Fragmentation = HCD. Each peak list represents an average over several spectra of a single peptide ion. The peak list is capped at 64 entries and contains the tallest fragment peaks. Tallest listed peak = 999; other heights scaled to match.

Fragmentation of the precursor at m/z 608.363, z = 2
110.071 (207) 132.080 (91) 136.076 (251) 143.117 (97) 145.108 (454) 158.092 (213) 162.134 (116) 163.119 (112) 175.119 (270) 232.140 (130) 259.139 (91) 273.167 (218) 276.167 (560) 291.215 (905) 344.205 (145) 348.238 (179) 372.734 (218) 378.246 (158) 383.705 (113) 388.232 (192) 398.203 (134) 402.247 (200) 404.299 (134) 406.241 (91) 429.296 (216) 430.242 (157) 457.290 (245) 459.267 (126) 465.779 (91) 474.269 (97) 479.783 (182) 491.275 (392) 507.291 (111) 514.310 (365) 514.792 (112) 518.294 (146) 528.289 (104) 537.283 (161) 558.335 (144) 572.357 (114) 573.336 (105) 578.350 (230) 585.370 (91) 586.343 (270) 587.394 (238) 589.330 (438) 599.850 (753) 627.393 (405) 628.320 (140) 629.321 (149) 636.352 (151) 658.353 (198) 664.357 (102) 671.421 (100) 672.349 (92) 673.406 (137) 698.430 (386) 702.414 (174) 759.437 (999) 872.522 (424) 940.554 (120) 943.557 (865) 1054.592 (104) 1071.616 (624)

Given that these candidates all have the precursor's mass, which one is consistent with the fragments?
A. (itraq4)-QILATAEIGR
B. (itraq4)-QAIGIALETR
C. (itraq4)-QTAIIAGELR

(B)

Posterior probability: 0.99
Peak identities:
intact tag: 145.11
y1-NH3: 158.09
y1: 175.12
y2-NH3: 259.14
b1: 273.17
y2: 276.17
b2: 344.21
a3: 429.30
b3: 457.29
b4: 514.31
y4: 518.29
y5: 589.33
precursor-NH3²⁺: 599.85
b5: 627.39
b6: 698.43
y6: 702.41
y7: 759.44
y8: 872.52
b8: 940.55
y9: 943.56